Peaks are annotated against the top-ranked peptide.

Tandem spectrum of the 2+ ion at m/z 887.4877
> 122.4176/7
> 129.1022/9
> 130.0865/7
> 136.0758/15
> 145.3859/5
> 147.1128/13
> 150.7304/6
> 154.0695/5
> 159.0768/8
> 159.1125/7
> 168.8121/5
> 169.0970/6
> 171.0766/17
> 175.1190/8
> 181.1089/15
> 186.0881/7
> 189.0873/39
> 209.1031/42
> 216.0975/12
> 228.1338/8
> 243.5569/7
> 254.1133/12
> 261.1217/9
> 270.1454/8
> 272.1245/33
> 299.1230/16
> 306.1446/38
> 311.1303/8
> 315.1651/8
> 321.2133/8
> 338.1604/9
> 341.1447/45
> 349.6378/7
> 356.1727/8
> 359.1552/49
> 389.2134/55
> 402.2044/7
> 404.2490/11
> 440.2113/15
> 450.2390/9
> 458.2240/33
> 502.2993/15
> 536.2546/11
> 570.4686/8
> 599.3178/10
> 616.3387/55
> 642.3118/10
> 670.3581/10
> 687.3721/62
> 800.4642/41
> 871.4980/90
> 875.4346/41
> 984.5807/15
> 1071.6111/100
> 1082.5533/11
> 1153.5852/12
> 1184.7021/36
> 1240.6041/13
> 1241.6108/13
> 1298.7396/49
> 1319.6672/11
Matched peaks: 129.1022: y1-H2O+, 130.0865: y1-NH3+, 147.1128: y1+, 171.0766: b2-H2O+, 186.0881: int AN, 189.0873: b2+, 228.1338: int NL, 272.1245: b3-H2O+, 315.1651: int NLS, 359.1552: b4-H2O+, 389.2134: y3+, 458.2240: b5-H2O+, 502.2993: y4+, 599.3178: y5-NH3+, 616.3387: y5+, 670.3581: y6-NH3+, 687.3721: y6+, 800.4642: y7+, 871.4980: y8+, 984.5807: y9+, 1071.6111: y10+, 1184.7021: y11+, 1298.7396: y12+
Best match: STTSVNLSIALANLNQK
Certainty: near certain, 99%
PTMs: none; Monoisotopic mass: 1772.9632 Da; Explained intensity: 61%; Bond coverage: 12 of 16; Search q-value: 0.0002; Neutral mass: 1772.961 Da; Residues whose order the peaks leave open: S1-T2, T3-V5, N15-Q16

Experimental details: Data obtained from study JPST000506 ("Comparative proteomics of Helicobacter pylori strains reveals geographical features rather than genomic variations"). Conditions of this sample: organism: Helicobacter pylori. Proteins were digested with trypsin.